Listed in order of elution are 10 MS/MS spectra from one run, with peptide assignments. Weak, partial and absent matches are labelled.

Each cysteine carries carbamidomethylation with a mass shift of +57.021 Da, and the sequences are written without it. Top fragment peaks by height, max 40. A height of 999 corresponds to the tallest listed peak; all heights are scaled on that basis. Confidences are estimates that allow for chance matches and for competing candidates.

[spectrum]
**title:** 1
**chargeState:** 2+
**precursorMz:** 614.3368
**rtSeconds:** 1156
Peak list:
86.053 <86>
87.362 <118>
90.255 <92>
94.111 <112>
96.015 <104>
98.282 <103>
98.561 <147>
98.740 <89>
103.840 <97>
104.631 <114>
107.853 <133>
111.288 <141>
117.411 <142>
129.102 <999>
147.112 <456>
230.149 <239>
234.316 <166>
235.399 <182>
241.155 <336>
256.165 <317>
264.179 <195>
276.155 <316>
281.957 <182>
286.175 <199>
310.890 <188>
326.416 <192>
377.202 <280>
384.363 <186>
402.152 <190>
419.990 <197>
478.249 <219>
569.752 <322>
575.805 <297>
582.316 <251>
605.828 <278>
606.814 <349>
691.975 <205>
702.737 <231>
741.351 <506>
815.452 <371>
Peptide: no peptide assigned

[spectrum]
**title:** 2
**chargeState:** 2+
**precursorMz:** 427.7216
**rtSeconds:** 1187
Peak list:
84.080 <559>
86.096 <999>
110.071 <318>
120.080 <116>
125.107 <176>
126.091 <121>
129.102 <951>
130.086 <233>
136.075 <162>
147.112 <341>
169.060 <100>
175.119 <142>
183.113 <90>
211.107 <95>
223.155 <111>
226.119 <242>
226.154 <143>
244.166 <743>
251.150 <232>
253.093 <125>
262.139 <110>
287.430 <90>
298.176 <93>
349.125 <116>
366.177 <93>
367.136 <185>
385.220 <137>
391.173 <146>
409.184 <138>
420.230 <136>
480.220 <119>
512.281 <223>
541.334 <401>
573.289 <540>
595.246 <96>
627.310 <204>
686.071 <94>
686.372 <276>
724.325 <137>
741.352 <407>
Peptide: LNDHLDK [probable]
Modifications: none
Explained intensity: 51%
Backbone bonds with an ion: 6 of 6
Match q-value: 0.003
Fragment annotation: K-NH3 immonium (84.080); L/I immonium (86.096); H immonium (110.071); y1-H2O (129.102); y1-NH3 (130.086); y1 (147.112); b2-NH3 (211.107); y2 (262.139); int. DHL (366.177); int. NDH (367.136); b4 (480.220); y4 (512.281); y5 (627.310); y6-NH3 (724.325); y6 (741.352)

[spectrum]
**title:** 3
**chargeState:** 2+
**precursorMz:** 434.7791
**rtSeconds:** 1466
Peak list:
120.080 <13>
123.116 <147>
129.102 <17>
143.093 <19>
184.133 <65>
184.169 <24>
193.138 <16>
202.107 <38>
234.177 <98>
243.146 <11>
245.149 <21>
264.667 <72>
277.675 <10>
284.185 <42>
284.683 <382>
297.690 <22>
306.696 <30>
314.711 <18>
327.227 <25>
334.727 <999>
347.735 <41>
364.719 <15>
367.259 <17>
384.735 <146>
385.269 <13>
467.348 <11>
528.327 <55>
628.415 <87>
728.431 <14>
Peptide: unassigned

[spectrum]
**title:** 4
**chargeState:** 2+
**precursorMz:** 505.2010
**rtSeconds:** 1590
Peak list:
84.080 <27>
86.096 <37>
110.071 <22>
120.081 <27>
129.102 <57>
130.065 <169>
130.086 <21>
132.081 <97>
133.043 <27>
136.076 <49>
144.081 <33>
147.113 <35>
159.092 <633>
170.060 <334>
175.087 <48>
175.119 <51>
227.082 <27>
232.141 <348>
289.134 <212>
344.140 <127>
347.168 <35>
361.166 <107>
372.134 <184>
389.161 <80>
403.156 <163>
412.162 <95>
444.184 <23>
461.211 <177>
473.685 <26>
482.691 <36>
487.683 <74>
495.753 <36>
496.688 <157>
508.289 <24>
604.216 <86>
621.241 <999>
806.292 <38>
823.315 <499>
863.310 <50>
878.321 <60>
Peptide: no peptide assigned

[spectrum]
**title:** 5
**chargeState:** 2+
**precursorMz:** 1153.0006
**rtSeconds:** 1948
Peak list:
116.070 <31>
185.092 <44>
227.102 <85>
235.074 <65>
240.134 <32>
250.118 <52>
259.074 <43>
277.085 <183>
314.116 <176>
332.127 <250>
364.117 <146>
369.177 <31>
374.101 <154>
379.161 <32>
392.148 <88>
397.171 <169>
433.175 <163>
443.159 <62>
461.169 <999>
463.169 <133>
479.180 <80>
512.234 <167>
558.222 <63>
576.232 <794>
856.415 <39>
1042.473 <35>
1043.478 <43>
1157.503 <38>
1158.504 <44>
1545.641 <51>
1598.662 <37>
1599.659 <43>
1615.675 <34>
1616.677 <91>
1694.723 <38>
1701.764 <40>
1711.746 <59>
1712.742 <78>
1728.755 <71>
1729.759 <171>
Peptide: EKLEGNGTADDSNADVIPSM[+15.9949]EP [uncertain]
Fragment annotation: y1 (116.070); int. PS (185.092); y2-H2O (227.102); int. SM[+15.9949] (235.074); b2-H2O (240.134); int. M[+15.9949]E-H2O (259.074); int. M[+15.9949]E (277.085); int. PSM[+15.9949]-H2O (314.116); int. PSM[+15.9949] (332.127); int. SM[+15.9949]E (364.117); y3 (392.148); y4-H2O (461.169); y4 (479.180); y5-CH4SO (512.234); y5-H2O (558.222); y5 (576.232); y11-H2O (1157.503); y11-NH3 (1158.504); b17-NH3 (1712.742)

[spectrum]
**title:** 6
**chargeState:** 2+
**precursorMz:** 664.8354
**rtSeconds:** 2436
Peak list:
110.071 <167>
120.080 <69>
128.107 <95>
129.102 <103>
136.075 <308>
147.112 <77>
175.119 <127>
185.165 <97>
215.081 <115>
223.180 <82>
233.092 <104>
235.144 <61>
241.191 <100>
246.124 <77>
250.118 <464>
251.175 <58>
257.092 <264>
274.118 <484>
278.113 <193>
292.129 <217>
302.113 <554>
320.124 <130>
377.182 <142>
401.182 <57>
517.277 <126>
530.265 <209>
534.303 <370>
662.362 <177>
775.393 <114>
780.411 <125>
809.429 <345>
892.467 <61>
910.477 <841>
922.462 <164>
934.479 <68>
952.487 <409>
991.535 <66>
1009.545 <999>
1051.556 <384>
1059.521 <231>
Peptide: unassigned

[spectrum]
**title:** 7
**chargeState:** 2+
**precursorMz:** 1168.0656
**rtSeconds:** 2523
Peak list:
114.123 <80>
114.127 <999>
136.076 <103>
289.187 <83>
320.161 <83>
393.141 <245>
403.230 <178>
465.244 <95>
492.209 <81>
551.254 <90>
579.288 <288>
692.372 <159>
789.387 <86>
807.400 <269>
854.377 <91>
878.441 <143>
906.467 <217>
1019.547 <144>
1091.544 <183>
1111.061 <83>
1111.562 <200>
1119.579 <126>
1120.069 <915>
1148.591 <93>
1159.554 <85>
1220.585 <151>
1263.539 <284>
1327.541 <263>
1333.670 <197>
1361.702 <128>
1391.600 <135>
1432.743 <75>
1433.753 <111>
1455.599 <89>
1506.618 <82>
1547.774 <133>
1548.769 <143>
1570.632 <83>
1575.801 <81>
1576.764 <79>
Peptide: no peptide assigned

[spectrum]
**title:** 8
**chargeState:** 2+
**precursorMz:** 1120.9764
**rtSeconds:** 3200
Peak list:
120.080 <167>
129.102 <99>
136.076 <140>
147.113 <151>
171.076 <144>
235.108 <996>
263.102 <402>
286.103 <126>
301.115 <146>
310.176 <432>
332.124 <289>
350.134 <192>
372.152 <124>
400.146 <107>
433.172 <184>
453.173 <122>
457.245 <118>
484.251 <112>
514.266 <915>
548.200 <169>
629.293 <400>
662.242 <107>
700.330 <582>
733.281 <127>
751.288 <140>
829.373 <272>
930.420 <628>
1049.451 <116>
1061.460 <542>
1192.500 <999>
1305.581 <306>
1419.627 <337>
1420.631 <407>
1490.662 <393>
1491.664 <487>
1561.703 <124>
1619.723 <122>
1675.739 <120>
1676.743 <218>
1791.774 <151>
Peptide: unassigned

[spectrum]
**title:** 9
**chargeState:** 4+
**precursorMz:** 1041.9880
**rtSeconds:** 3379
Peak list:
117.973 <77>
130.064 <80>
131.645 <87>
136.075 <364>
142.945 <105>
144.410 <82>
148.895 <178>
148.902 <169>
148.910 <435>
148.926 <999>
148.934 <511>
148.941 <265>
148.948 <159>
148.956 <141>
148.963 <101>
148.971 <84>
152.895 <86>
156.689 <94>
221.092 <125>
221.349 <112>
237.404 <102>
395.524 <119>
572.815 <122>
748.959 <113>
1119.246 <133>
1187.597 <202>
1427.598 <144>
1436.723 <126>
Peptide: no confident match

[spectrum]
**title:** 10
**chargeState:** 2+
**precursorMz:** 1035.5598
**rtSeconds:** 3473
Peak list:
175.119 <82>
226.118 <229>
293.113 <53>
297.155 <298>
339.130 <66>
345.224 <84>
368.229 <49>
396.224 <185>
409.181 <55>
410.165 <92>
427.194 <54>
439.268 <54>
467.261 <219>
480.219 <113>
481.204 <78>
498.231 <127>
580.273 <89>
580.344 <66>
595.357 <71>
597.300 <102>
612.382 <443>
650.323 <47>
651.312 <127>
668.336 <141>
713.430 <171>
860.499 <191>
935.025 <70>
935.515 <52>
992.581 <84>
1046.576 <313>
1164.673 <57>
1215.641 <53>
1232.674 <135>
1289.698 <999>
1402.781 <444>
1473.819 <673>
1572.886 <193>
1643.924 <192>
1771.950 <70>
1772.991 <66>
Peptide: unknown

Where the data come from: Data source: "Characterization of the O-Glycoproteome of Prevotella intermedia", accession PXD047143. The sample under study is from Prevotella intermedia ATCC 25611 = DSM 20706. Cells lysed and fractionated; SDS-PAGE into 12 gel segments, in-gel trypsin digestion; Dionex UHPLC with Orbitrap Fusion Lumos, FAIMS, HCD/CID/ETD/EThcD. The protein sample was treated with trypsin for digestion. Instrument for these spectra: Orbitrap Fusion Lumos.